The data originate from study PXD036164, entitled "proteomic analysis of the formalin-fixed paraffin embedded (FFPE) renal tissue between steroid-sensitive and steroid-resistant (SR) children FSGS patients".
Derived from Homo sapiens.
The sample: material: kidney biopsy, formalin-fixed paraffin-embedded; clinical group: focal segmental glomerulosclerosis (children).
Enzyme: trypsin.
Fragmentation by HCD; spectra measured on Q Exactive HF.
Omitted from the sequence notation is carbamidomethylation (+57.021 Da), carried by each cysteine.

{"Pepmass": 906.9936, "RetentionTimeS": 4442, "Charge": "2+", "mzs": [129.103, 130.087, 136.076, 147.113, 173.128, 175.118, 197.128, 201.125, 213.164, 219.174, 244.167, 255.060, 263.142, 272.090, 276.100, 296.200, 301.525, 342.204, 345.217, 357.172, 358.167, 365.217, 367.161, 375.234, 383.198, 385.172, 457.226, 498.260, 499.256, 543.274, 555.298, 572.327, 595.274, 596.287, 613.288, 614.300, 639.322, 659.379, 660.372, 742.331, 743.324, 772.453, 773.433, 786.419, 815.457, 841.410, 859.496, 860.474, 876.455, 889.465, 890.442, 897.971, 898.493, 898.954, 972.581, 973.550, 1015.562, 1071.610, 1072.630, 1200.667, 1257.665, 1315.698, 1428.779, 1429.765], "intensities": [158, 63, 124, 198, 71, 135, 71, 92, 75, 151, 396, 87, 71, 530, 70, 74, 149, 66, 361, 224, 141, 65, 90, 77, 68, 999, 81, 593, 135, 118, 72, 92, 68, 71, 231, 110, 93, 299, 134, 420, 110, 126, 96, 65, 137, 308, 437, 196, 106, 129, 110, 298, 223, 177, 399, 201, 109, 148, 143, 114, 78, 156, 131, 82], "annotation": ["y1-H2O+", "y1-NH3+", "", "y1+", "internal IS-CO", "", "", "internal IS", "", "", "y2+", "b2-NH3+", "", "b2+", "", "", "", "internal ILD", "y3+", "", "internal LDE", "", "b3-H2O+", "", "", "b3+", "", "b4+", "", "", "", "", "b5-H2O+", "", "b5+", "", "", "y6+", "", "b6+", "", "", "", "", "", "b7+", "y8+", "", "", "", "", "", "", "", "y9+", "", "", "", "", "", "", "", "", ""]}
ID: [Formyl]-NEILDEVISLSQVTPK
Confidence: 0.90
Close rivals: nothing close
Bonds covered: 11 of 15 | Protein match: Dynamin-like GTPase OPA1, mitochondrial (OPA1, O60313) | Species: Homo sapiens | Order not shown by the fragments: N1-E2, S9-L10, S11-V13